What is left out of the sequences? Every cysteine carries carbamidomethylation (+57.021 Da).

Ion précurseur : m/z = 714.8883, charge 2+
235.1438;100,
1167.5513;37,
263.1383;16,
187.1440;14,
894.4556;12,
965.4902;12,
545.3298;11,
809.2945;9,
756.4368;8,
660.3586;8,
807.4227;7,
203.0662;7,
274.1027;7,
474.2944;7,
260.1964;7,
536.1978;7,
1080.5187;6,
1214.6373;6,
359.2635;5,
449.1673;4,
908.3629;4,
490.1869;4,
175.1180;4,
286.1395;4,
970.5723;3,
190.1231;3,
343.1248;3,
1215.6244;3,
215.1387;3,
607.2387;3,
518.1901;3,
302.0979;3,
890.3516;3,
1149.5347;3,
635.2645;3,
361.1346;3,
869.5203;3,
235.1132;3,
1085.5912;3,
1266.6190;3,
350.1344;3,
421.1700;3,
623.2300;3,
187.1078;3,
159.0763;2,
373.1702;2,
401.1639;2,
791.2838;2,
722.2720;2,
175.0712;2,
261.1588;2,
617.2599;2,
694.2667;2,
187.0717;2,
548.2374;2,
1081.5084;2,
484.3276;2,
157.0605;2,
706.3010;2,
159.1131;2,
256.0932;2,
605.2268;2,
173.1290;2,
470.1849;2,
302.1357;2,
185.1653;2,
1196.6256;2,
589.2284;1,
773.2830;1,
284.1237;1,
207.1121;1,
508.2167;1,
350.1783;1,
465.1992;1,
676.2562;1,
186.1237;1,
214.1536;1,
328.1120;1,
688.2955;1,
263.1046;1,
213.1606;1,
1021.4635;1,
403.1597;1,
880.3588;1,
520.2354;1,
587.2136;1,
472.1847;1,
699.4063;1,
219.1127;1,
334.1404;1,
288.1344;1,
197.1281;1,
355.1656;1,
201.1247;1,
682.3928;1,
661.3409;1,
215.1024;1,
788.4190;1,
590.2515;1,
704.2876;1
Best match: TIEDTIGNTPLVR (confidence 0.90)
Modifications: none
Calculated mass: 1427.7620 Da
Precursor error: +0.0 ppm
Explained intensity: 11%
Taxon: Cupriavidus metallidurans
Measured neutral mass: 1427.762 Da
Residues whose order the peaks leave open: T1-I2, N8-T9, P10-V12
Fragment assignments: y1 (175.1180) | y4 (484.3276) | y6 (699.4063) | y7 (756.4368) | y8 (869.5203) | y9 (970.5723) | y10 (1085.5912) | y11 (1214.6373) | b2 (215.1387) | y6-17 (682.3928) | y11-18 (1196.6256) | b2-18 (197.1281) | a2 (187.1440)
Likely also present: YVSDASFDADVLK (2+, m/z 715.35): y2 (260.1964) | b2 (263.1383) | y3 (359.2635) | b4 (465.1992) | y4 (474.2944) | y5 (545.3298) | y6 (660.3586) | y7 (807.4227) | y8 (894.4556) | y9 (965.4902) | y10 (1080.5187) | y11 (1167.5513) | y12 (1266.6190)

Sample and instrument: Source species: Cupriavidus metallidurans CH34. Recorded for this sample: medium: Tris-buffered mineral salt medium with sodium gluconate. The enzyme used for digestion was trypsin. Precursors were fragmented using HCD; instrument: Orbitrap Exploris 480.